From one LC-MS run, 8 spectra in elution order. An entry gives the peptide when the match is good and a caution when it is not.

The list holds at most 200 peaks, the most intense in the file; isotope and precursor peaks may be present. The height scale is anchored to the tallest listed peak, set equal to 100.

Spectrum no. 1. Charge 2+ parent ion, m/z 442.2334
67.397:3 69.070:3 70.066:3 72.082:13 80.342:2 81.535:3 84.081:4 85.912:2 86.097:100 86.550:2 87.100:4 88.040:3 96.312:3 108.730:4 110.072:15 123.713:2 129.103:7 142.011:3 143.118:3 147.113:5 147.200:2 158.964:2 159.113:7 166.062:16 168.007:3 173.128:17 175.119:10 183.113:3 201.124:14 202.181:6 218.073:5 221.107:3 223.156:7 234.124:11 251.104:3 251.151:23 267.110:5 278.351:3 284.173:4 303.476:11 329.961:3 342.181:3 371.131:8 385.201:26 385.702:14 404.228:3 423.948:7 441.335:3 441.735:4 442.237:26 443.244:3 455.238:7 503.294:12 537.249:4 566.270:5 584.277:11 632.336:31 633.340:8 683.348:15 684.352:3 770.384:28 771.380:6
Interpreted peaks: 147.113: y1, 584.277: y4, 683.348: y5, 342.181: y5++, 770.384: y6, 201.124: b2, 129.103: y1-H2O, 566.270: y4-H2O, 183.113: b2-H2O, 173.128: a2, 442.237: precursor++, 72.082: imm. V, 84.081: imm. K-NH3, 86.097: imm. L/I, 87.100: imm. L/I isotope, 684.352: y5 isotope
Sequences that fit:
1. LSVLYC[+58.0055]K	0.55
Measured neutral mass: 882.452 Da

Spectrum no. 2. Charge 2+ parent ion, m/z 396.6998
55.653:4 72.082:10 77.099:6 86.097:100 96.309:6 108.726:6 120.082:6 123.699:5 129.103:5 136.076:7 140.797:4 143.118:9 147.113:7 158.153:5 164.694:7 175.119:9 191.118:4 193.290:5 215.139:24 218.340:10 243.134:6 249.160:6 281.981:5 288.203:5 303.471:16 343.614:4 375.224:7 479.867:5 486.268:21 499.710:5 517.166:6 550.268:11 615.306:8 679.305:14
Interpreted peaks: 147.113: y1, 550.268: y5, 679.305: y6, 243.134: b2, 129.103: y1-H2O, 486.268: y5-CH4SO, 615.306: y6-CH4SO, 215.139: a2, 86.097: imm. L/I
Sequences that fit:
1. LEAANM[+15.9949]K	0.35
Measured neutral mass: 791.385 Da

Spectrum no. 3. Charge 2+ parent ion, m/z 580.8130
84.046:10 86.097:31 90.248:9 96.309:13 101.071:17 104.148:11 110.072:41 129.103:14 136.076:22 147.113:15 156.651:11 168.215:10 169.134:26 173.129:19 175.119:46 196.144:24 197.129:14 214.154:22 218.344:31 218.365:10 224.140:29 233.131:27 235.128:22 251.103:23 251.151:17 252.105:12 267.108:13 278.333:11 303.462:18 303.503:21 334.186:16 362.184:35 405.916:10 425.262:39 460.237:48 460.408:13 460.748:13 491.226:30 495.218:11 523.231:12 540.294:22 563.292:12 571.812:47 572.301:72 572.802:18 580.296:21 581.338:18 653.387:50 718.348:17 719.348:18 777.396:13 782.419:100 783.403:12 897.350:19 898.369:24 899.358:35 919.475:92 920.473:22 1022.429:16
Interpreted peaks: 175.119: y1, 425.262: y3, 540.294: y4, 782.419: y6, 919.475: y7, 460.237: y7++, 224.140: b2-H2O, 362.184: b3-NH3, 491.226: b4-NH3, 718.348: b6-H2O, 719.348: b6-NH3, 101.071: a1, 214.154: a2, 571.812: precursor-H2O++, 572.301: precursor-NH3++, 251.151: int. LH, 267.108: int. HE, 495.218: int. HELD, 84.046: imm. E-H2O, 86.097: imm. L/I, 110.072: imm. H, 572.802: precursor-NH3++ isotope, 920.473: y7 isotope
Sequences that fit:
1. QLHELDLHR	0.80
Measured neutral mass: 1159.611 Da

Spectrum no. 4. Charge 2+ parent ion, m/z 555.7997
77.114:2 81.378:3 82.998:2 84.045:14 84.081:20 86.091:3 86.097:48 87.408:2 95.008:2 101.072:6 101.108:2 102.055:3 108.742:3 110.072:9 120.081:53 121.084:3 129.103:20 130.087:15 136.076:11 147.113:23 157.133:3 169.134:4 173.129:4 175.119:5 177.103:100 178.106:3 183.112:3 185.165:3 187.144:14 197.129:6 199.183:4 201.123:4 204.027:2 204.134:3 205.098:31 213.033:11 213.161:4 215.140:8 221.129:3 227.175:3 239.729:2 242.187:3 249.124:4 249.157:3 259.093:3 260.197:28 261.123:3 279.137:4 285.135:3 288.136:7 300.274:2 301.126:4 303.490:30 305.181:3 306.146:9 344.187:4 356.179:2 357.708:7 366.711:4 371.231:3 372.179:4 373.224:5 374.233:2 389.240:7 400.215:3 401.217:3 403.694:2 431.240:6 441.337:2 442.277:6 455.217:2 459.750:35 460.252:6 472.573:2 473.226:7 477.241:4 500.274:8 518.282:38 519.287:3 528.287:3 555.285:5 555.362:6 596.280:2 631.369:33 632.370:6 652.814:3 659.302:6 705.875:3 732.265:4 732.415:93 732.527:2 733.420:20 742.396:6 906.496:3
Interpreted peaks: -
Sequences that fit: no confident match
Measured neutral mass: 1109.585 Da

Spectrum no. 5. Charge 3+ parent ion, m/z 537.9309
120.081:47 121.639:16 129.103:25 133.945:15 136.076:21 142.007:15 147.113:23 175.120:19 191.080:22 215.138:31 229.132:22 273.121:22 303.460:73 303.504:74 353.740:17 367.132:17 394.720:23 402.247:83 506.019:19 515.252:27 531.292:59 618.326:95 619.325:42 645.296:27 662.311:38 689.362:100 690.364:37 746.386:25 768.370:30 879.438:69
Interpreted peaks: -
Sequences that fit: unassigned
Measured neutral mass: 1610.771 Da

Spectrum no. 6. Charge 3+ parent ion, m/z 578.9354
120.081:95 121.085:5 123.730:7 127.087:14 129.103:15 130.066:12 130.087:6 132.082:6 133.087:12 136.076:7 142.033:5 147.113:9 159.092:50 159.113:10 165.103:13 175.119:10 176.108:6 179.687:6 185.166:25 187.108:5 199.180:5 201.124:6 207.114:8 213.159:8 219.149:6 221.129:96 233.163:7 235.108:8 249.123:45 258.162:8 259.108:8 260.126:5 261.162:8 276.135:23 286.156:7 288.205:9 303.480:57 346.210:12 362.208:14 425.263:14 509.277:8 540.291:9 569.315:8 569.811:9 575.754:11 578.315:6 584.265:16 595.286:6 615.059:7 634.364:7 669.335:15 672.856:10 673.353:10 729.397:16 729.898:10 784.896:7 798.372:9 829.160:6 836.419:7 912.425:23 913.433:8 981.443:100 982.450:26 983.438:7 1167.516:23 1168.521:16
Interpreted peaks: -
Sequences that fit: no confident match
Measured neutral mass: 1733.784 Da

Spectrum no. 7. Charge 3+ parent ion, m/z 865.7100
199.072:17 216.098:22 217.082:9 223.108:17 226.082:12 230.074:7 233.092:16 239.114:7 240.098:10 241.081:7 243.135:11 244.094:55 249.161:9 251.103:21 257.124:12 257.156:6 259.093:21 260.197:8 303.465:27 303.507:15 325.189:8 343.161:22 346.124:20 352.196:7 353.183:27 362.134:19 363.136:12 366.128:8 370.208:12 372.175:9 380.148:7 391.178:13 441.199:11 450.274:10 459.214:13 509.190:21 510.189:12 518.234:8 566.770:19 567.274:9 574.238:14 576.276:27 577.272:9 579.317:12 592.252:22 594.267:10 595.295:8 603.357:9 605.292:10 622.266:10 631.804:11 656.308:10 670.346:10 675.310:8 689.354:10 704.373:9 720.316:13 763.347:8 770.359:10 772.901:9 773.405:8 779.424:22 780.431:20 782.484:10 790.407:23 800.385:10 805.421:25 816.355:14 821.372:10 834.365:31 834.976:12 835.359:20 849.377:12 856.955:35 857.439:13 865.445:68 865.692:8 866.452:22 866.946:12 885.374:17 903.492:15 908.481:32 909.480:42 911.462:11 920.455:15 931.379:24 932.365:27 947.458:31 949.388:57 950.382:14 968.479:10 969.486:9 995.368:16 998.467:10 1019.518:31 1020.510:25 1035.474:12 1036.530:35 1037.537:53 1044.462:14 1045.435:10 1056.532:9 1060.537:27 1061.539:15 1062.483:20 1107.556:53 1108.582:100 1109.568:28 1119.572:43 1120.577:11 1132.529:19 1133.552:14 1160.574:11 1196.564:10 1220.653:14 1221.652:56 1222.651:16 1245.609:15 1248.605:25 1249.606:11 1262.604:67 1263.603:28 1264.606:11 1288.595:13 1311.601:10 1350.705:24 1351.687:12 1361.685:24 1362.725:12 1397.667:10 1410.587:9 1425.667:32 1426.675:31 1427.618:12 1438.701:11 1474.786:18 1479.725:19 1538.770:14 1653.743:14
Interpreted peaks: -
Sequences that fit: no peptide assigned
Measured neutral mass: 2594.108 Da

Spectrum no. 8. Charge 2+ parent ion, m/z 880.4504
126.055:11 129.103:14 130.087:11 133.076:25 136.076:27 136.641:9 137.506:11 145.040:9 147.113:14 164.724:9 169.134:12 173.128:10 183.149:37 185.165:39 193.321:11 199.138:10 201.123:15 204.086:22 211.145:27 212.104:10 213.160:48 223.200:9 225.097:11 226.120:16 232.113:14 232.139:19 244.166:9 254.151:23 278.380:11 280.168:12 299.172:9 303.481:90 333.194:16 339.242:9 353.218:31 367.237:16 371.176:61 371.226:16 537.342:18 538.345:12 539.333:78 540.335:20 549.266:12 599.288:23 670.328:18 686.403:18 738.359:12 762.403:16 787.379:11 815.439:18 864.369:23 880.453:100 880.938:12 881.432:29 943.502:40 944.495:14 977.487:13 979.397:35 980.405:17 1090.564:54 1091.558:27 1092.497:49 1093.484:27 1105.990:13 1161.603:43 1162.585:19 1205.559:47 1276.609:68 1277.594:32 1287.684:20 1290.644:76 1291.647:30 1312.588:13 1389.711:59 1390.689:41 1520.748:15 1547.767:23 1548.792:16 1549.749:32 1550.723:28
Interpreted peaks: -
Sequences that fit: not identified
Measured neutral mass: 1758.886 Da

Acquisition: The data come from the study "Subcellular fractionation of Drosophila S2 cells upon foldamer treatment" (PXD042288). The material is from Drosophila melanogaster. Conditions of this sample: material: cultured cells; medium: Schneider's Drosophila medium; time: 48 h. Cleavage enzyme: trypsin. Fragment spectra were generated by HCD and measured on Q Exactive HF.